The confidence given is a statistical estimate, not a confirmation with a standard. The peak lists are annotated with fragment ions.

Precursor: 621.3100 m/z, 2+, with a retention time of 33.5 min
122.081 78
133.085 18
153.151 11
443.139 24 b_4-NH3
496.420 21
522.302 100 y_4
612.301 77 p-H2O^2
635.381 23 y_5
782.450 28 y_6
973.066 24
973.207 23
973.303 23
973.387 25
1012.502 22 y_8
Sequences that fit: {"QTDDFISLFR": "90%"}
PTMs: none | Mass error: -2.7 ppm | Share of listed intensity explained: 55% | Species: Spironucleus salmonicida | Precursor neutral mass: 1240.605 Da

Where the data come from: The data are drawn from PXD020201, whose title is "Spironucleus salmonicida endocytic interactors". Biological source: Spironucleus salmonicida. Sample details: extract: native anti-HA co-immunoprecipitation eluate. Enzymatic digestion was performed using trypsin. Spectrometer: Orbitrap Fusion Lumos.